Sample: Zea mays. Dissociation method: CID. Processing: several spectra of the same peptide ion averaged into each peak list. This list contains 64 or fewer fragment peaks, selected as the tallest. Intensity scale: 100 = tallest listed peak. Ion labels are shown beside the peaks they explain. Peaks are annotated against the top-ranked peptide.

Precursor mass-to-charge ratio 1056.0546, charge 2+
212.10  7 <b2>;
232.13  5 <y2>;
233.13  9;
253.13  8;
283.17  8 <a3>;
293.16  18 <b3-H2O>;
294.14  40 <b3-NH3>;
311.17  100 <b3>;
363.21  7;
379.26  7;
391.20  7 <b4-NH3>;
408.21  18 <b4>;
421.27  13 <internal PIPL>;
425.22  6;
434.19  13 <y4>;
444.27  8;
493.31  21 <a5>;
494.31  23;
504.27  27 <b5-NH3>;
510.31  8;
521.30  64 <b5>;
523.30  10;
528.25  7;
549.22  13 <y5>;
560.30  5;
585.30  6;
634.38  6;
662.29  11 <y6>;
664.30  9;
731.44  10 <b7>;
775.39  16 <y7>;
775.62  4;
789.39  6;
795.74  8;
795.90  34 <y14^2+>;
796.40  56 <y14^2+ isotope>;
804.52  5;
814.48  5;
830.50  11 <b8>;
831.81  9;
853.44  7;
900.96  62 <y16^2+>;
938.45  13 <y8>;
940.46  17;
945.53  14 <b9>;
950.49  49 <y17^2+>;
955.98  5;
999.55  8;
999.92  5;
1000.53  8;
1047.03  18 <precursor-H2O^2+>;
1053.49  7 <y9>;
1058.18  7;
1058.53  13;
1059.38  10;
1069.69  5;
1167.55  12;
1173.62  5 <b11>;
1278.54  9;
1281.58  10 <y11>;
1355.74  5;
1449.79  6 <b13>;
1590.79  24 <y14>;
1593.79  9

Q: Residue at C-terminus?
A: That is arginine (R).

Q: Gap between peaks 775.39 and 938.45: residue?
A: The spacing comes out at 163.06. That corresponds to tyrosine (Y), residue mass 163.06.

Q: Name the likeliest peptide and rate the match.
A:
  NPVPIPLVDIDYLIDSDGR | near certain

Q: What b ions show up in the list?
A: b2, b3, b4, b5, b7, b8, b9, b11 and b13.

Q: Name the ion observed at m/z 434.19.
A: That peak, m/z 434.19, is y4: the last 4 residues (SDGR), charge 1+.

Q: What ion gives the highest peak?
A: What appears at m/z 311.17 is b3, namely the first 3 residues (NPV), charge 1+.